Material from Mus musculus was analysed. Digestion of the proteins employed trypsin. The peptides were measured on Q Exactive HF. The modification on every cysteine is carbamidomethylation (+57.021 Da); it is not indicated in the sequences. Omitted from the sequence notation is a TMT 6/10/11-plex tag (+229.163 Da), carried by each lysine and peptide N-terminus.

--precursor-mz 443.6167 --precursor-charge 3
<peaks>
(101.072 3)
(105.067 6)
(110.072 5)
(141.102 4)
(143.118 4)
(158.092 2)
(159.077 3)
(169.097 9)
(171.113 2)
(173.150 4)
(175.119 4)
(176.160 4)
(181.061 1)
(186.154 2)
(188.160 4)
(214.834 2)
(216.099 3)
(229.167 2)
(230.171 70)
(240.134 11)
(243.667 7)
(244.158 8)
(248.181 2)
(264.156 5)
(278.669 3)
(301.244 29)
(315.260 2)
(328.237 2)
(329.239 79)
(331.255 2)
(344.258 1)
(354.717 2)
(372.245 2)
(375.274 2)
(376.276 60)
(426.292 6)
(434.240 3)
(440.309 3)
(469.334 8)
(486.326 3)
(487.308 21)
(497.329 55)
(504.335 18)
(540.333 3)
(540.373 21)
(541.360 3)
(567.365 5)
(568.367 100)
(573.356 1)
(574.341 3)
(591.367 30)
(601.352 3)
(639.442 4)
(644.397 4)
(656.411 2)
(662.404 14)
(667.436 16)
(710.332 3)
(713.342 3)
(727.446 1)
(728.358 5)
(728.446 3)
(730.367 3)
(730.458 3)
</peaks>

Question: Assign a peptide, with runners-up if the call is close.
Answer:
* VPAAVASQK | very strong, 99%

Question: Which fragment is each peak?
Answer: b(4)+ 568.367; b(1)+ 329.239; whole tag 230.171; y(1)+ 376.276; b(3)+ 497.329; y(3)+ 591.367; a(1)+ 301.244; a(4)+ 540.373; y(2)-NH3+ 487.308; y(2)+ 504.335; b(5)+ 667.436; y(4)+ 662.404; int(PAA) 240.134; int(PA) 169.097; a(3)+ 469.334; y(2)-NH3++ 244.158; b(2)+ 426.292; a(5)+ 639.442; y(4)-H2O+ 644.397; int(PA-CO) 141.102; int(AV-CO) 143.118; int(AS) 159.077; immonium Q 101.072; y(3)-NH3+ 574.341; y(2)-H2O+ 486.326; int(SQ) 216.099; int(AV) 171.113; y(3)-H2O+ 573.356

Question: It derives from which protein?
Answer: Obscurin (Obscn, A2AAJ9), residues 6678 to 6686.